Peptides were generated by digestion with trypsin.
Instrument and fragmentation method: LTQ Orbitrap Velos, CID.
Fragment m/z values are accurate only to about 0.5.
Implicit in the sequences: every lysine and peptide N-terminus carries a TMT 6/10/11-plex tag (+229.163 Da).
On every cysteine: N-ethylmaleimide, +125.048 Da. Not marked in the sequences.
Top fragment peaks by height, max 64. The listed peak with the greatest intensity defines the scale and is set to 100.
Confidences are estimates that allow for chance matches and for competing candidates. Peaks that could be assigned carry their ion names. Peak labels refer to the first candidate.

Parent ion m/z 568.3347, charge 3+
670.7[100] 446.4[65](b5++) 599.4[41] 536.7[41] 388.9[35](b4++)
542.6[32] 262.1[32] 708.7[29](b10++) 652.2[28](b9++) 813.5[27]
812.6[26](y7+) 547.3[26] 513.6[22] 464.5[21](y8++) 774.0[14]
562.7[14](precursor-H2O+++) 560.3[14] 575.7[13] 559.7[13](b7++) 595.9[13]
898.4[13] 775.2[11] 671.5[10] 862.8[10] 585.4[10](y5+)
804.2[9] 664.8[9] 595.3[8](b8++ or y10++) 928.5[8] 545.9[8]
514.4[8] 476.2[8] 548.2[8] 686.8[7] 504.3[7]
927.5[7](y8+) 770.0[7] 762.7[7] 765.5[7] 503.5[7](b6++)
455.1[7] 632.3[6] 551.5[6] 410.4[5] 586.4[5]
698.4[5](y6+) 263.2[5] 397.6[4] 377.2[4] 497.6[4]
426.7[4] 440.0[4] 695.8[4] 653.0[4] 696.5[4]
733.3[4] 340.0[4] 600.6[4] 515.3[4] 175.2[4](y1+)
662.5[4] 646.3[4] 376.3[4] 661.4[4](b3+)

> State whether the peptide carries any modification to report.
No, there is none to report.

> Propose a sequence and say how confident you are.
QRFDDNLAILLR
Match probability: 0.99

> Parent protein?
Three-prime repair exonuclease 1 (Trex1, Q91XB0), residues 98 to 109.

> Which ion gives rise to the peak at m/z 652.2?
m/z 652.2 is assigned as b9++, that is, the first 9 residues (QRFDDNLAI), charge 2+.

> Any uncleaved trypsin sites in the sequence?
The peptide has 1, after R2.

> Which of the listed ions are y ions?
y1, y5, y6, y7 and y8.